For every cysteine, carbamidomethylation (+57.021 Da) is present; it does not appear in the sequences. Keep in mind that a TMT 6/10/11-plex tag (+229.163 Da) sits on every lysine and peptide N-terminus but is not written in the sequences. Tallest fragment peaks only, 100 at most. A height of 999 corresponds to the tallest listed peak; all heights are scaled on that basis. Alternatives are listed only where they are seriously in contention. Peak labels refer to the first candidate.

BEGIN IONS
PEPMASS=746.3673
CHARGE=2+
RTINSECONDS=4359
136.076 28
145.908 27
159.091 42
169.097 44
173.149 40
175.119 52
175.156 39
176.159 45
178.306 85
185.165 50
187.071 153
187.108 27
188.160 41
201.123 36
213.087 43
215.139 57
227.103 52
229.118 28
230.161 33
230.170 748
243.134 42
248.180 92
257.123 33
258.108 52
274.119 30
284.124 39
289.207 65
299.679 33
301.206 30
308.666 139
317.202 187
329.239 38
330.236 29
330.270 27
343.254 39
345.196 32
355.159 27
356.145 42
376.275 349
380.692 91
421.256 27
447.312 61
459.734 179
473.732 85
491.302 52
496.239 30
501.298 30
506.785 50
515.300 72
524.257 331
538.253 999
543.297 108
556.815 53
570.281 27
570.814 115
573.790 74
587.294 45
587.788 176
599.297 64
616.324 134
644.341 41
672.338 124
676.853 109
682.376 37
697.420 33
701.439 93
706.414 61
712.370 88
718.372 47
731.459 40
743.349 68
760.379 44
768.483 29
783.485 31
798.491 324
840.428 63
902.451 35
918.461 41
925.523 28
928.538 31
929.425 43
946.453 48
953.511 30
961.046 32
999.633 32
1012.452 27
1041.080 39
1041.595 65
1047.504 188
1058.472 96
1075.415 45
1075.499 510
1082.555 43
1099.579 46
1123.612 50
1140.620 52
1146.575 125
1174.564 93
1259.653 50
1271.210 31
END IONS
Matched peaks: b2+ at 501.30, b3+ at 616.32, b5+ at 760.38, b5++ at 380.69, b6+ at 946.45, b6++ at 473.73, b7+ at 1075.50, b7++ at 538.25, b8+ at 1174.56, b8++ at 587.79, y2-H2O+ at 187.07, b3-NH3+ at 599.30, b5-NH3+ at 743.35, b6-NH3+ at 929.43, b7-NH3+ at 1058.47, a6+ at 918.46, a7+ at 1047.50, a8+ at 1146.58, immonium W at 159.09, whole tag at 230.17
Leading candidate: RDDGSWEVIEG - 99%
Modified residues: only the fixed ones
Elemental formula: C61[13C]4H99N16[15N]O23
Calculated monoisotopic mass: 1490.7204 Da
Precursor error: -0.3 ppm
Cleavages seen: 6 of 10
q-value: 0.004
Organism: Mus musculus
Measured neutral mass: 1490.720 Da
Termini: one end was not made by the enzyme
Order taken from the database: R1-D2, G4-S5, I9-G11

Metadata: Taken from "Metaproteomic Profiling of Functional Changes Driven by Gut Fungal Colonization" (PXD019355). Taxon: Mus musculus. Sample details: material: jejunal tissue. Cleavage enzyme: trypsin. Acquisition: HCD on Orbitrap Fusion Lumos.